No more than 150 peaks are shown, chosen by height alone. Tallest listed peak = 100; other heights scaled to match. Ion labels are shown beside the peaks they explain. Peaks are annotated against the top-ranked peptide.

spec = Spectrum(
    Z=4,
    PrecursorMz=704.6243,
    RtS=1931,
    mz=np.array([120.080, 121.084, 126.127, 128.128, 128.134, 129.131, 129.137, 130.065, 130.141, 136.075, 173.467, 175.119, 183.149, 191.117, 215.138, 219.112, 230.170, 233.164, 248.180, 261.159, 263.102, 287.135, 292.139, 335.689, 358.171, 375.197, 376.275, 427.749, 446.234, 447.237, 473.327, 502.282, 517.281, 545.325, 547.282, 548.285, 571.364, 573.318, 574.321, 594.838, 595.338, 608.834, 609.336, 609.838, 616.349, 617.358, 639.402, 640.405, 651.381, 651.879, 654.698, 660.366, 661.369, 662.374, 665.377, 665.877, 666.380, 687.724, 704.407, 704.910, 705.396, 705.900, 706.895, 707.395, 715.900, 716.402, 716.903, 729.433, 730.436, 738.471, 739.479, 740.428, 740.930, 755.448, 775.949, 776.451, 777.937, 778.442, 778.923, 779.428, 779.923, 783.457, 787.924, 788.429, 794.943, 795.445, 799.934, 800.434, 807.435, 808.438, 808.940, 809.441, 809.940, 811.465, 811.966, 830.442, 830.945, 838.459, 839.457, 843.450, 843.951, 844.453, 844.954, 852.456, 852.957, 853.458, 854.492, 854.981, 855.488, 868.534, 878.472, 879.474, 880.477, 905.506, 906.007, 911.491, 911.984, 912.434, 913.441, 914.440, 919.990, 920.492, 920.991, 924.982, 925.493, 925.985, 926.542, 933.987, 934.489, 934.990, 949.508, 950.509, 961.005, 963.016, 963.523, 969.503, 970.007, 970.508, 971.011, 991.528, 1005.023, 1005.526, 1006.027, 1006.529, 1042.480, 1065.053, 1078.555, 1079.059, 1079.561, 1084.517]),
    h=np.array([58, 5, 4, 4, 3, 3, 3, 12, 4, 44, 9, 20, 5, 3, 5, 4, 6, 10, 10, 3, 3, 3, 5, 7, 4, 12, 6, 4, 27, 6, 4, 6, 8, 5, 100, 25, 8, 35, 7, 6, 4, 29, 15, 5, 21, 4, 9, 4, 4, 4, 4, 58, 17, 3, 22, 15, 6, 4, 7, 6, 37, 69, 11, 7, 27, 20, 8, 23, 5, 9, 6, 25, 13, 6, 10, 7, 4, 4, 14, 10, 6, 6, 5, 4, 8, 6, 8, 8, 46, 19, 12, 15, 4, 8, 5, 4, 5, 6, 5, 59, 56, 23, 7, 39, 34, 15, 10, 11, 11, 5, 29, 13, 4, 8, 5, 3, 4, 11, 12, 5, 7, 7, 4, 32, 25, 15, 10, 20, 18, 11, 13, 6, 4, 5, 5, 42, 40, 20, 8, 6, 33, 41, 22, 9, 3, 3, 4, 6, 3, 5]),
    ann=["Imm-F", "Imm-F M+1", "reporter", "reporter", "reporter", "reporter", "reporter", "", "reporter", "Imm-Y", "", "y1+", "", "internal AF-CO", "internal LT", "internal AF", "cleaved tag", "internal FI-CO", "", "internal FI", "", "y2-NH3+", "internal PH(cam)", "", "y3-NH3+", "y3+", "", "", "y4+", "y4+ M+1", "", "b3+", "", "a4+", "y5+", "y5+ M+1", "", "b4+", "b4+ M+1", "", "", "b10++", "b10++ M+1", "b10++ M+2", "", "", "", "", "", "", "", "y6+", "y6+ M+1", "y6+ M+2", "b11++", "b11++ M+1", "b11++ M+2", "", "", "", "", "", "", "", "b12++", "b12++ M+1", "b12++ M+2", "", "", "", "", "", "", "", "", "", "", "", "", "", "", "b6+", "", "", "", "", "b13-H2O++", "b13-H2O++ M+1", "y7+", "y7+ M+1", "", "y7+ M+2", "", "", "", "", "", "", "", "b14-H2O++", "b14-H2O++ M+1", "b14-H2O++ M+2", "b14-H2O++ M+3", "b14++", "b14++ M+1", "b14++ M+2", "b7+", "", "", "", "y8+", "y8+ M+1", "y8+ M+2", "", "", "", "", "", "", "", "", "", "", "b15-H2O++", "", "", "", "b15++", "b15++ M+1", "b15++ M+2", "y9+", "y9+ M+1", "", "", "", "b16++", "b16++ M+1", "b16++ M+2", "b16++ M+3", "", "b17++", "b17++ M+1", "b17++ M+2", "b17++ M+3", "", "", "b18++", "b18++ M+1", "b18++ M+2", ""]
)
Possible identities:
- (tmt)-NTGAPIAAPH(cam)LTWSYAAFITAAER | 0.70
- anything else | 0.30
Precursor neutral mass: 2814.468 Da

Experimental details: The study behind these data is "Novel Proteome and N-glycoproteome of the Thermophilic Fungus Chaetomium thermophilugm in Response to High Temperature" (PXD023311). The biological material was derived from Thermochaetoides thermophila. Sample details: strain: CGMCC 3.17990; material: mycelium; medium: CCM medium; time: 3 days growth; temperature: 30, 50 and 55 °C mixed in one TMT set; fraction: 5. The digest was prepared with trypsin. Which instrument and fragmentation? Q Exactive Plus and HCD.